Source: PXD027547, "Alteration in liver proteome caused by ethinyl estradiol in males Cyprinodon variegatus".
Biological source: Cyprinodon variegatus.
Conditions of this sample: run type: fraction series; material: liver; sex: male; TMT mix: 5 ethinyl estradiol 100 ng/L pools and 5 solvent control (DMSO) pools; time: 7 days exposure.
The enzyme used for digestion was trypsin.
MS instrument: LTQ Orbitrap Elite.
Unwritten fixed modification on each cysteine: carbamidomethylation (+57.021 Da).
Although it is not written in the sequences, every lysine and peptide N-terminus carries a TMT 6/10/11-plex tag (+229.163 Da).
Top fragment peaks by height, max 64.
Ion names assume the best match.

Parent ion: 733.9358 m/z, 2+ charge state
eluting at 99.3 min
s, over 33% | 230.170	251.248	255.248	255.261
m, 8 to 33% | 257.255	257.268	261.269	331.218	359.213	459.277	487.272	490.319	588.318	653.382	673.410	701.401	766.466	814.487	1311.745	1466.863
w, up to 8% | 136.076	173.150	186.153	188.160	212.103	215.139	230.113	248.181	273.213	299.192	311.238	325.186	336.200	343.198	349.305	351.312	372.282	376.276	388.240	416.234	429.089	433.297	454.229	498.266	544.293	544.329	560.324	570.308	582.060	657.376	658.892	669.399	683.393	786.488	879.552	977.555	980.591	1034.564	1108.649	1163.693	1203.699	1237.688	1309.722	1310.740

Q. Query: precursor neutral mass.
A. Computed: 1465.857 Da. Method: (m/z − 1.00728) × 2.

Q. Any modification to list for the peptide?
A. No modification to report.

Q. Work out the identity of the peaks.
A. [(376.276, "y1"), (433.297, "y2"), (490.319, "y3"), (653.382, "y4"), (766.466, "y5"), (879.552, "y6"), (980.591, "y7"), (1108.649, "y9"), (359.213, "b1"), (416.234, "b2"), (487.272, "b3"), (588.318, "b4"), (701.401, "b5"), (814.487, "b6"), (977.555, "b7"), (1034.564, "b8"), (570.308, "b4-18"), (683.393, "b5-18"), (331.218, "a1"), (388.240, "a2"), (459.277, "a3"), (560.324, "a4"), (673.410, "a5"), (786.488, "a6"), (1466.863, "precursor"), (212.103, "internal GAT-18"), (230.113, "internal GAT"), (343.198, "internal GATL"), (136.076, "imm. Y"), (230.170, "cleaved tag")]

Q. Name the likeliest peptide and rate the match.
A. EGATLIYGGK (prob. 99%)

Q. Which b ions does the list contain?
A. b1, b2, b3, b4, b5, b6, b7 and b8.